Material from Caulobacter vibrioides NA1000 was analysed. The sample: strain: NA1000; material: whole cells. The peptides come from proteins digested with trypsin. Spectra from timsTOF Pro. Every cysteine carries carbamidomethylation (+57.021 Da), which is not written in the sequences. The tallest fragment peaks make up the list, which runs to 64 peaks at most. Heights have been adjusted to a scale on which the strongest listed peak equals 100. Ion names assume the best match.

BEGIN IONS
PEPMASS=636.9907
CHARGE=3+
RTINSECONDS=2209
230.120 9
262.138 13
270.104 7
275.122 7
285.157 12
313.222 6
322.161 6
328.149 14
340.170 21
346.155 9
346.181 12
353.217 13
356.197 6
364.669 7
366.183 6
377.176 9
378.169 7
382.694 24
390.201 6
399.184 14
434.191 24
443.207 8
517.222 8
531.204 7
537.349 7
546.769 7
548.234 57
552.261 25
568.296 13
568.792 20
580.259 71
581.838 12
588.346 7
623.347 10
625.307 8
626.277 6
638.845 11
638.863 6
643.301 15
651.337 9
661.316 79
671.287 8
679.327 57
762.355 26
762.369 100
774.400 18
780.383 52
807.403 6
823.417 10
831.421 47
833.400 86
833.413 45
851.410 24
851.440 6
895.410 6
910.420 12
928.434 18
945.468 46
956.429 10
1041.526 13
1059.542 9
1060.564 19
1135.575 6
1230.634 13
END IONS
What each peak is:
262.138	y(2) +DK
434.191	y(4) +GD
548.234	y(5) +N
661.316	y(6) +L
774.400	y(7) +L
831.421	y(8) +G
945.468	y(9) +N
1230.634	y(12) +TAL
275.122	b(2) +HH
346.155	b(3) +A
580.259	b(5) +AY
679.327	b(6) +V
340.170	b(6)²⁺
780.383	b(7) +T
851.410	b(8) +A
1135.575	b(11) +LNG
568.296	b(11)²⁺
531.204	y(5)-NH3
643.301	y(6)-H2O
322.161	y(6)-H2O²⁺
928.434	y(9)-NH3
1041.526	y(10)-NH3
328.149	b(3)-H2O
399.184	b(4)-H2O
762.369	b(7)-H2O
833.400	b(8)-H2O
651.337	a(6)
823.417	a(8)
285.157	internal LNG
443.207	internal HAAY
Top hit: HHAAYVTALNGLLNGDDK
Conf.: 99%
Modifications: none
Molecular formula: C83H129N25O27
Share of listed intensity explained: 69%
Protein's organism: Caulobacter vibrioides
Precursor neutral mass: 1907.950 Da